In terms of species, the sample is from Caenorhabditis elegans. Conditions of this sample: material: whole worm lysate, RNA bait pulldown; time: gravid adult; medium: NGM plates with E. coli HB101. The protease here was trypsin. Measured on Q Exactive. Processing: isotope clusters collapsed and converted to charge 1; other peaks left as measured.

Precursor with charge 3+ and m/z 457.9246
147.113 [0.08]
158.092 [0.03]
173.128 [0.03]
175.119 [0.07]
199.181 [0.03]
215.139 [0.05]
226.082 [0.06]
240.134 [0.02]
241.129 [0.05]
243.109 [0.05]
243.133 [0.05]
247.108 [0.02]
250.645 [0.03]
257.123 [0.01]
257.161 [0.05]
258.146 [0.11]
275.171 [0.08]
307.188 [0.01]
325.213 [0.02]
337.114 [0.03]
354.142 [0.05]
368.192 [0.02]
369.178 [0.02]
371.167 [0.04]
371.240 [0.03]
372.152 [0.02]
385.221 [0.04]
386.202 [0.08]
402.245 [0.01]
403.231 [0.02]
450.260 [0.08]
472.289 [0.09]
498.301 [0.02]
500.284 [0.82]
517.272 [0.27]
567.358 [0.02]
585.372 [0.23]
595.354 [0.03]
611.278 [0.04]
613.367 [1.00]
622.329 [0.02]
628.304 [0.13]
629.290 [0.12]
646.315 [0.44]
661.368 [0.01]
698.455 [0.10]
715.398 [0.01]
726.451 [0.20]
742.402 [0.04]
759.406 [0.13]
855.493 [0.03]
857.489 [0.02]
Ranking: {"TRLELLENQQK": "confident"}
PTMs: none; Molecular formula: C58H102N18O20; Calculated mass: 1370.7518 Da; Mass error: +0.1 ppm; Cleavages seen: 8 of 10; Neutral mass: 1370.752 Da; Stretches of unproven order: T1-L3
Assignments:
147.113 → y(1)
215.139 → internal-LE-CO
241.129 → b(2)-NH3
243.109 → internal-NQ
243.133 → internal-LE
250.645 → b(4) 2+
257.123 → internal-QQ
257.161 → y(2)-H2O
258.146 → y(2)-NH3
275.171 → y(2)
307.188 → b(5) 2+
354.142 → internal-ENQ-H2O
371.167 → internal-NQQ
371.240 → b(3)
372.152 → internal-ENQ
385.221 → y(3)-H2O
386.202 → y(3)-NH3
403.231 → y(3)
472.289 → a(4)
500.284 → b(4)
517.272 → y(4)
585.372 → a(5)
595.354 → b(5)-H2O
613.367 → b(5)
628.304 → y(5)-H2O
629.290 → y(5)-NH3
646.315 → y(5)
698.455 → a(6)
726.451 → b(6)
759.406 → y(6)
855.493 → b(7)